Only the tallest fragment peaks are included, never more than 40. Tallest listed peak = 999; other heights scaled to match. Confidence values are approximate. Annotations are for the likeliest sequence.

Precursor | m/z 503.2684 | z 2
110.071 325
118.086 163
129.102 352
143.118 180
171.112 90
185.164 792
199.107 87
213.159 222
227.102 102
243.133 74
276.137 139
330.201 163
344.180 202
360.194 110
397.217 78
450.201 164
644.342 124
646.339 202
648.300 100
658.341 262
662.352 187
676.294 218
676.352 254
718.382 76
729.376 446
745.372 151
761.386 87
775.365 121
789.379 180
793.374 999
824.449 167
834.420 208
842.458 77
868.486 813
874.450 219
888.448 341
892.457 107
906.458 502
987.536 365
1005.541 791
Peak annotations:
y1 +V	118.086
y3 +PE	344.180
y6 +KSS	646.339
y7 +M[Oxidation]	793.374
y8 +I	906.458
b2 +VI	213.159
b3 +M[Oxidation]	360.194
b6 +KSS	662.352
b8 +PE	888.448
y7-CH4SO	729.376
y7-H2O	775.365
y8-CH4SO	842.458
b6-H2O	644.342
b8-CH4SO	824.449
a2	185.164
internal-M[Oxidation]KSS	450.201
Leading candidate: VIM[Oxidation]KSSPEV
Estimated probability: 99%
Elemental formula: C43H76N10O15S
Share of listed intensity explained: 47%
Bond coverage: 5 of 8
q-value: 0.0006
From protein: Chromatin accessibility complex protein 1 (CHRAC1, Q9NRG0)
Residues: 26-34
Precursor neutral mass: 1004.522 Da
Stretches of unproven order: K4-S6, P7-E8

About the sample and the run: Conditions of this sample: organism: Homo sapiens infected with Mycobacterium bovis BCG; strain: THP-1; material: macrophage-like cells (PMA-differentiated); treatment: infection with BCG-GFP; extract: HLA class I-bound peptides (W6/32 immunoprecipitation); fraction: pooled even HPLC fractions. The peptides under study were measured in the absence of a protease digestion step. Instrument | Orbitrap Fusion Lumos.